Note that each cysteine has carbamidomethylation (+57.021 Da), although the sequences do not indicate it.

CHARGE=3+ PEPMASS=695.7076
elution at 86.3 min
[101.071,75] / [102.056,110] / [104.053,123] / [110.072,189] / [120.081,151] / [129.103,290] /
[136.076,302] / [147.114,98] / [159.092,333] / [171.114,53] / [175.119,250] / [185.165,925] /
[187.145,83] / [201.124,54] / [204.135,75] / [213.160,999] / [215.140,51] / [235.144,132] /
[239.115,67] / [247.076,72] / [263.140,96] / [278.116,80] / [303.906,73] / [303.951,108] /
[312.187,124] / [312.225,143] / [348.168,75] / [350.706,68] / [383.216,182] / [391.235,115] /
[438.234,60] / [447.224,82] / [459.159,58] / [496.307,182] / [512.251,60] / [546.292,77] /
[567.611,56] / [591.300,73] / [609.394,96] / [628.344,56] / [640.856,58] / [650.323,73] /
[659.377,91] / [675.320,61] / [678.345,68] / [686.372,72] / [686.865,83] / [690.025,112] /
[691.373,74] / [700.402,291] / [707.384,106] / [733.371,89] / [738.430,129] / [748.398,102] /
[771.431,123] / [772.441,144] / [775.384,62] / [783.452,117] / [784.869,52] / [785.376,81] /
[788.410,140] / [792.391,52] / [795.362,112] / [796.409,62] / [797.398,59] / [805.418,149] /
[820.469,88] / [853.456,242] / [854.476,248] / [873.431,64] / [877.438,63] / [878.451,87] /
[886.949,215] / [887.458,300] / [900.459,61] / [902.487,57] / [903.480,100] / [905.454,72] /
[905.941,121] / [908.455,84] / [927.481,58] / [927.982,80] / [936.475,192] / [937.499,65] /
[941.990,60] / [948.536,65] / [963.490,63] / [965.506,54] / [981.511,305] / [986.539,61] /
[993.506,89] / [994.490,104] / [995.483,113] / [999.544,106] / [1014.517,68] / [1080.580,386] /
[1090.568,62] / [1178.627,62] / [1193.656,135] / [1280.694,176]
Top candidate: VLVYNNTSIVQDEILAHR selected as M+1 (confidence 0.90)
Modified residues: none | Calculated monoisotopic mass: 2083.1062 Da | Share of listed intensity explained: 52% | Backbone bonds with an ion: 15 of 17 | Protein: DNA-directed RNA polymerases I and III subunit RPAC1 (Polr1c, P52432) | Protein's organism: Mus musculus | Neutral mass: 2084.101 Da (M+1 peak)
Identified fragments: 101.071 imm Q, 102.056 imm E, 110.072 imm H, 136.076 imm Y, 175.119 y1+, 185.165 a2+, 201.124 internal-SI, 213.160 b2+, 235.144 internal-VY-CO, 263.140 internal-VY, 278.116 internal-YN, 312.225 b3+, 383.216 y3+, 496.307 y4+, 609.394 y5+, 640.856 y11++, 691.373 y12++, 738.430 y6+, 748.398 y13++, 796.409 y14-H2O++, 805.418 y14++, 853.456 y7+, 873.431 b8-H2O+, 878.451 y15-NH3++, 886.949 y15++, 887.458 y15++ iso1, 927.481 y16-H2O++, 927.982 y16-NH3++, 936.475 y16++, 963.490 y8-H2O+, 981.511 y8+, 986.539 b9-H2O+, 1080.580 y9+, 1193.656 y10+, 1280.694 y11+

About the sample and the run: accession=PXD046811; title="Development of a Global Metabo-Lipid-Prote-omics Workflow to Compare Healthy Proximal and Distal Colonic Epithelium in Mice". The sample under study is from Mus musculus. Digestion enzyme: trypsin. Acquisition details: instrument Q Exactive HF-X, fragmentation HCD.